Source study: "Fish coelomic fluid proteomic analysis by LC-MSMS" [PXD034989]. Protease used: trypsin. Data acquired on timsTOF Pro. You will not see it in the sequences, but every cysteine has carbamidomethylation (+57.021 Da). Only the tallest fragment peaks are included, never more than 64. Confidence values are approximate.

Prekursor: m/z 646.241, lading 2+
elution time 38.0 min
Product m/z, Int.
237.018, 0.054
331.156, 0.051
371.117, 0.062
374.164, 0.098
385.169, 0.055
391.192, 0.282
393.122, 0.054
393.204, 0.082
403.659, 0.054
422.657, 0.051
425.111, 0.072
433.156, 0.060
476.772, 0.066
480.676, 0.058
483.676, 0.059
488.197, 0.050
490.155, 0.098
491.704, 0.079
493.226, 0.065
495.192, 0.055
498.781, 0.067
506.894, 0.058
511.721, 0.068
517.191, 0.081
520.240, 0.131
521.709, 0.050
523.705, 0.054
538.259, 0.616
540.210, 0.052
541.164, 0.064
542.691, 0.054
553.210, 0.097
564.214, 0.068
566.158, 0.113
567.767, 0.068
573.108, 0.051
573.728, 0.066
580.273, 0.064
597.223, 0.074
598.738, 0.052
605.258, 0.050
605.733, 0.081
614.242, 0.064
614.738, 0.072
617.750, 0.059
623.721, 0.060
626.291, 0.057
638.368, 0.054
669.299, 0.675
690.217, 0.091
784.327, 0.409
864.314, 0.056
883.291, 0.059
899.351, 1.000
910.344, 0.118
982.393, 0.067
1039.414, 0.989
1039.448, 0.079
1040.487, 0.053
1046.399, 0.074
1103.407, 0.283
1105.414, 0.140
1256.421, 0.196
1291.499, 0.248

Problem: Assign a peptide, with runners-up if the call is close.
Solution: GMGM[Oxidation]DDMFTDR, near certain, 99%

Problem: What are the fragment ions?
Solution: 374.164 y3-NH3, 391.192 y3, 393.122 b4, 495.192 internal-DMFT, 538.259 y4, 614.242 parent-CH4SO(2+), 614.738 parent-CH4SO(2+)+i, 669.299 y5, 690.217 b7-CH4SO, 784.327 y6, 899.351 y7, 982.393 y8-CH4SO, 1039.414 y9-CH4SO, 1103.407 y9

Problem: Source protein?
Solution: Thyroxine-binding globulin (A0A8C1IH44, Cyprinus carpio), residues 318 to 328; number of other genes with the same peptide: 3.